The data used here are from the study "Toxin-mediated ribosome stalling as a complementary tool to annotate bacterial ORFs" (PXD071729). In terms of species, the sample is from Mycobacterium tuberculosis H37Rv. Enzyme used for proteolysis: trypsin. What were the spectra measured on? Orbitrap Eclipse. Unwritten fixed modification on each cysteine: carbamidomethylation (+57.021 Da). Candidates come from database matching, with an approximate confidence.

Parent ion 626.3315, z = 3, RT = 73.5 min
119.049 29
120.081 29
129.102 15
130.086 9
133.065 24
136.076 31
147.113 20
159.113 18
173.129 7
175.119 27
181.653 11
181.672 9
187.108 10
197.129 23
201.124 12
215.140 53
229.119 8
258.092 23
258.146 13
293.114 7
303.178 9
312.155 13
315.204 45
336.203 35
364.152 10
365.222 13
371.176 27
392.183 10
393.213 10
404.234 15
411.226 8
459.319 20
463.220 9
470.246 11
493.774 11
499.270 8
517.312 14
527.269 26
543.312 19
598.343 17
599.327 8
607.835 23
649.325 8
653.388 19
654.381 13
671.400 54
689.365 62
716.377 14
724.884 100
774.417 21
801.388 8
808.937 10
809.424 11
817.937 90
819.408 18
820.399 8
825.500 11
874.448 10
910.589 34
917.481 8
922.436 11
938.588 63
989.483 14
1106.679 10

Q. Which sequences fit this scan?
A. EISVAYEVLSDPDKRR
Match confidence: secure, 99%

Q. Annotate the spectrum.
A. y12²⁺ 724.884, y14²⁺ 817.937, y11²⁺ 689.365, y5 671.400, a2 215.140, y5²⁺ 336.203, immonium Y 136.076, y1 175.119, y10²⁺ 607.835, y13²⁺ 774.417, y3 459.319, y9²⁺ 543.312, y5-H2O 653.388, int SV-CO 159.113, y12-NH3²⁺ 716.377, y5-NH3 654.381, b3-H2O 312.155, int SVA 258.146, int IS 201.124, y8²⁺ 493.774, y14-NH3²⁺ 809.424, y14-H2O²⁺ 808.937, int SV 187.108, int YEV 392.183, int AYE 364.152, int VAYE 463.220, int EV 229.119, b4-H2O 411.226, y10-NH3²⁺ 599.327, int IS-CO 173.129, int YE 293.114
Likely also present: RLQLQVSLPAK [z=2] - y1 147.113, y3 315.204, b7 825.500, b8 938.588, b10 1106.679